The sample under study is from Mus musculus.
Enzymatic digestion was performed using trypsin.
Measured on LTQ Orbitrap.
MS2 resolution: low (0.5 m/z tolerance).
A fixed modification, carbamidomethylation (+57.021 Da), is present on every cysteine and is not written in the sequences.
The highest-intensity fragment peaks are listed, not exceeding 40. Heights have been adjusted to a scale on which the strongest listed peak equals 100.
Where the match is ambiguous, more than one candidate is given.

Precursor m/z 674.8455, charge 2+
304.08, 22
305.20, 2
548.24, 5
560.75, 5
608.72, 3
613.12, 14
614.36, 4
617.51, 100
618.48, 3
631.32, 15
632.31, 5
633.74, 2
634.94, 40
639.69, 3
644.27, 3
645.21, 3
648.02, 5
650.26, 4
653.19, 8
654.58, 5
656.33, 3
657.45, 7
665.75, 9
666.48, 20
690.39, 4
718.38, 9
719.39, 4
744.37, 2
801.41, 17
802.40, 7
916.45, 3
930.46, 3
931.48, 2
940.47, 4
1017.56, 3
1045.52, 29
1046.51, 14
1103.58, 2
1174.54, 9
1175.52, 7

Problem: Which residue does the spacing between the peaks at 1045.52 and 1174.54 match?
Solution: They sit 129.02 apart, and that matches glutamate (E) (residue mass 129.04).

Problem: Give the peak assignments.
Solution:
- 304.08: y2
- 631.32: y5
- 744.37: y6
- 801.41: y7
- 560.75: y9^2+
- 617.51: y10^2+
- 548.24: b4
- 718.38: b6
- 916.45: b8
- 1045.52: b9
- 1174.54: b10
- 940.47: y8-NH3
- 1103.58: y9-NH3
- 690.39: a6
- 1017.56: a9
- 665.75: prec-H2O^2+
- 632.31: y5 M+1
- 719.39: b6 M+1
- 802.40: y7 M+1
- 1046.51: b9 M+1
- 1175.52: b10 M+1

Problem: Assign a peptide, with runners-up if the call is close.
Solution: DLYRGLPTEER - 0.99

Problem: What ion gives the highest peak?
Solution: m/z 617.51 is labelled y10^2+, which refers to the last 10 residues (LYRGLPTEER), charge 2+.

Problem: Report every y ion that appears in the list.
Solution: y2, y5, y6, y7, y9 and y10.

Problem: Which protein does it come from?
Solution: PDZ domain-containing protein 8 (Pdzd8, B9EJ80), residues 1015 to 1025.